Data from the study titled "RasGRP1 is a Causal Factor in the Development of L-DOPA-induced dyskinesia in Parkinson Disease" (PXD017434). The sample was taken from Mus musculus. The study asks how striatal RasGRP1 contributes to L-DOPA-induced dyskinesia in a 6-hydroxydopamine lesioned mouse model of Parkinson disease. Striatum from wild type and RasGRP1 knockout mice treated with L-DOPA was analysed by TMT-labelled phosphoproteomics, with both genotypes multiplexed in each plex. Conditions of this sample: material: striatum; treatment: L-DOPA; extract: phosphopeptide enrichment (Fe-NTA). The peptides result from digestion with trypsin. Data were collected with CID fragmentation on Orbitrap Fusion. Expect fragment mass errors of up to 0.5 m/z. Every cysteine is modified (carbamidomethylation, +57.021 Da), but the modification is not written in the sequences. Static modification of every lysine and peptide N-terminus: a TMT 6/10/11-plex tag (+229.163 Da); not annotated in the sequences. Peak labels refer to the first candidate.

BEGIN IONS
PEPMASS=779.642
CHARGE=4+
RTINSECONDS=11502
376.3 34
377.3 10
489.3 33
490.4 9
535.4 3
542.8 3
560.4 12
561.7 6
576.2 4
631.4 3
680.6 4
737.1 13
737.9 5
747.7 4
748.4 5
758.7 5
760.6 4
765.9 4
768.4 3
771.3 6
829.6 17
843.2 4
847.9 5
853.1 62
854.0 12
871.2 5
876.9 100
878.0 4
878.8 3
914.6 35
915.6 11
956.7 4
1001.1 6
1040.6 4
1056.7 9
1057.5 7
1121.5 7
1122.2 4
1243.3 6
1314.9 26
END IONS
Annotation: 376.3: y(1)+, 489.3: y(2)+, 560.4: y(3)+, 631.4: y(4)+, 1040.6: y(16)++, 680.6: b(10)++, 737.1: b(11)++, 1056.7: b(16)++, 1243.3: b(19)++, 377.3: y(1)+ M+1, 490.4: y(2)+ M+1
Best match: IEDSQPHIPLIDDT(ph)DLEEDAALK (fairly confident, 85%); IEDS(ph)QPHIPLIDDTDLEEDAALK (doubtful, 5%)
Mods: phosphorylation on T14; Formula: C127[13C]8H218N29[15N]2O50P; Matched intensity: 27%; Bonds covered: 8 of 22; Source protein: Plasma membrane calcium-transporting ATPase 2 (Atp2b2, Q9R0K7); Position in protein: 1130-1152; Measured neutral mass: 3114.539 Da